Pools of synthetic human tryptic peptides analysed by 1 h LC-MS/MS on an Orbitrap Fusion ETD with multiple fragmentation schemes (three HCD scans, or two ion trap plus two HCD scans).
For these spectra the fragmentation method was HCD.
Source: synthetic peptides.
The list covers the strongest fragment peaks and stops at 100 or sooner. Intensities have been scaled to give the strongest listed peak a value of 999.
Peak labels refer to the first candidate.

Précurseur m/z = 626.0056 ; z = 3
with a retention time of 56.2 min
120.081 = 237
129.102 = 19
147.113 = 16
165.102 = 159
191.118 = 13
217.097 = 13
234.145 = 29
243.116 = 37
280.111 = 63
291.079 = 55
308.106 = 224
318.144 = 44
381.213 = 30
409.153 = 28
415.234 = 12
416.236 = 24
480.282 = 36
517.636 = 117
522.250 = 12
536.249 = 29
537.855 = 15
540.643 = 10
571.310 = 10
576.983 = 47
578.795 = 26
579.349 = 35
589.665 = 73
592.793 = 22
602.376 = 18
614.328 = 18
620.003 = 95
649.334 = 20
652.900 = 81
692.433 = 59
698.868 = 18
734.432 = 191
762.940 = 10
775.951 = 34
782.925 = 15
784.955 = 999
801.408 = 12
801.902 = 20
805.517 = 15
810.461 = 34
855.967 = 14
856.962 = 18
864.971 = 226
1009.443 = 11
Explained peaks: [(147.113, "y1"), (234.145, "y2"), (381.213, "y3"), (480.282, "y4"), (579.349, "y5"), (692.433, "y6"), (805.517, "y7"), (537.855, "y9 2+"), (602.376, "y10 2+"), (652.900, "y11 2+"), (734.432, "y12 2+"), (784.955, "y13 2+"), (864.971, "y14 2+"), (576.983, "y14 3+"), (308.106, "b2"), (409.153, "b3"), (536.249, "b8 2+"), (592.793, "b9 2+"), (649.334, "b10 2+"), (698.868, "b11 2+"), (129.102, "y1-H2O"), (775.951, "y13-H2O 2+"), (855.967, "y14-H2O 2+"), (280.111, "a2"), (620.003, "parent-H2O 3+"), (120.081, "imm F")]
Leading candidate: FC[+57.0215]TYTERLLLVVFSK
Confidence in the match: 99%
Not ruled out: none found
Elemental formula: C88H138N20O23S | Precursor error: -0.8 ppm | Intensity explained: 78% | Bond coverage: 13 of 14